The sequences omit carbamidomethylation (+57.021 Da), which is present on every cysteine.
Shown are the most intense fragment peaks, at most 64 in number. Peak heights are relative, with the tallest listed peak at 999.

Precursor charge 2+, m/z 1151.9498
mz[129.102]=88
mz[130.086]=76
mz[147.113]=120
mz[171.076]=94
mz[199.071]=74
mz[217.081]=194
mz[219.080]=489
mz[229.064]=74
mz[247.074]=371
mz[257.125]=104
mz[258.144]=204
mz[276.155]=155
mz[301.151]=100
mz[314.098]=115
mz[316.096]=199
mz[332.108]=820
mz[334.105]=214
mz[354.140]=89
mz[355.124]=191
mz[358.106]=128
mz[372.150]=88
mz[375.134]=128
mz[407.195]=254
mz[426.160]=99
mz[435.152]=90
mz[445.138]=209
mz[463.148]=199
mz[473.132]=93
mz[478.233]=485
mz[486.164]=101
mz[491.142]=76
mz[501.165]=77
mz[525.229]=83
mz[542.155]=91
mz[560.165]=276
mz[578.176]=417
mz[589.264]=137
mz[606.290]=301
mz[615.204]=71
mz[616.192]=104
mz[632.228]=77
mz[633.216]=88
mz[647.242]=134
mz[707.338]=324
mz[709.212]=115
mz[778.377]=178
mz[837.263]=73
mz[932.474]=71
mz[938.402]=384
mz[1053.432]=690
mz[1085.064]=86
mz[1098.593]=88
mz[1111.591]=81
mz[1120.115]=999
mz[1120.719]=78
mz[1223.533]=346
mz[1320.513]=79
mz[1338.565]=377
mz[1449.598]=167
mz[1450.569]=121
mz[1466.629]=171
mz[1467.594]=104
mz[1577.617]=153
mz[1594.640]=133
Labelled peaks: 147.113 is y1 +K | 276.155 is y2 +E | 407.195 is y3 +M | 478.233 is y4 +A | 606.290 is y5 +Q | 707.338 is y6 +T | 778.377 is y7 +A | 938.402 is y8 +C | 1053.432 is y9 +D | 1223.533 is y11 +AV | 1338.565 is y12 +D | 1466.629 is y13 +Q | 247.074 is b2 +DM | 334.105 is b3 +S | 463.148 is b4 +E | 578.176 is b5 +D | 709.212 is b6 +M | 129.102 is y1-H2O | 130.086 is y1-NH3 | 258.144 is y2-H2O | 589.264 is y5-NH3 | 1449.598 is y13-NH3 | 229.064 is b2-H2O | 316.096 is b3-H2O | 445.138 is b4-H2O | 560.165 is b5-H2O | 219.080 is a2 | 435.152 is a4 | 199.071 is internal SE-H2O | 217.081 is internal SE | 257.125 is internal QQ | 301.151 is internal ATQ | 314.098 is internal SED-H2O | 332.108 is internal SED | 372.150 is internal QQD | 375.134 is internal DMQ
Proposed peptide: DMSEDMQQDAVDCATQAMEK
How sure: 99%
Molecular formula: C88H143N25O39S4; Monoisotopic mass: 2301.8858 Da; Precursor mass error: -0.3 ppm; Share of listed intensity explained: 70%; Source protein: Dynein light chain 2, cytoplasmic (DYNLL2, Q96FJ2); Position in protein: 12-31; Species: Homo sapiens; Residues the ladder does not order: D1-M2, A10-V11

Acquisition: organism=Homo sapiens. Recorded for this sample: clinical group: histologically normal; time: adult; material: B cells; extract: basic reversed-phase peptide fractionation; method: basic reversed-phase fractionation, LTQ Orbitrap Elite; fraction: 19. Fragmented using HCD.